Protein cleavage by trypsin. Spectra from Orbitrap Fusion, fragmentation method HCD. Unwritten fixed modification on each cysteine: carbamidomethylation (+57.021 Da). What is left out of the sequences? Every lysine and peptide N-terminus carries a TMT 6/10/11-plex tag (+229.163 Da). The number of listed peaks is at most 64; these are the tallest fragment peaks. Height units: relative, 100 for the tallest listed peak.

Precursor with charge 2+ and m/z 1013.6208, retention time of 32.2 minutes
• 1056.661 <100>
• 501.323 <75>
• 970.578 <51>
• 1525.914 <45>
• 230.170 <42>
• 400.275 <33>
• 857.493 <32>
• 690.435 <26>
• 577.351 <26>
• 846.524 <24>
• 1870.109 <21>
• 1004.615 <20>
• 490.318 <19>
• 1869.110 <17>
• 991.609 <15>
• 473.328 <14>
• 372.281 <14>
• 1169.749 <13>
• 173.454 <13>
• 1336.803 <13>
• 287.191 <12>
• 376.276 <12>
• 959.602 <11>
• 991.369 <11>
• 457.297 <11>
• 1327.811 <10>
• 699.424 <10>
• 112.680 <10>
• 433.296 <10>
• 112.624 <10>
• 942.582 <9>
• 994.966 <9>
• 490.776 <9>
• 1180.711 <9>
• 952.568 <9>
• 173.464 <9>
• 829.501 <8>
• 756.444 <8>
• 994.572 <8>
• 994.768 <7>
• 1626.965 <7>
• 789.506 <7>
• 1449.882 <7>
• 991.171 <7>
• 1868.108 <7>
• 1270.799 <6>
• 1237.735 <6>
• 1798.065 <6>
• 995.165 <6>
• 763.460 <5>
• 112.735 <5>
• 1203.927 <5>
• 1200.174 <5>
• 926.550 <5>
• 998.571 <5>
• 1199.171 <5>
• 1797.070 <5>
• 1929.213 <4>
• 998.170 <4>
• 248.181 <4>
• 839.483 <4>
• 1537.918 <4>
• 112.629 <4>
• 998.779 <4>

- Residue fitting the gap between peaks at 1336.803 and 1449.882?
  Spacing 113.079 -> leucine or isoleucine (L/I), residue mass 113.084.

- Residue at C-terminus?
  It is lysine (K).

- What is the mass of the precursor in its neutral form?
  2025.227 Da [(m/z − 1.00728) × 2].

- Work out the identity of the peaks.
  y1 +K (376.276), y2 +G (433.296), y3 +G (490.318), y4 +S (577.351), y5 +L (690.435), y6 +V (789.506), y7 +G (846.524), y8 +L (959.602), y9 +P (1056.661), y10 +L (1169.749), y11 +T (1270.799), y12 +G (1327.811), y14 +PT (1525.914), y14 2+ (763.460), y15 +T (1626.965), b1 +G (287.191), b2 +L (400.275), b3 +T (501.323), b5 +PT (699.424), b6 +G (756.444), b7 +T (857.493), b8 +L (970.578), b10 +PL (1180.711), b11 +G (1237.735), b12 +V (1336.803), b13 +L (1449.882), y7-NH3 (829.501), y8-NH3 (942.582), b7-H2O (839.483), b8-H2O (952.568), a2 (372.281), a3 (473.328), precursor-H2O 2+ (1004.615), whole tag (230.170)

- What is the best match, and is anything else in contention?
  GLTPTGTLPLGVLSGGK
ID confidence: almost certain

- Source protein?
  Serine/threonine-protein phosphatase 2B catalytic subunit gamma isoform (PPP3CC, P48454), residues 419 to 435.

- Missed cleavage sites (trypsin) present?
  No missed cleavages.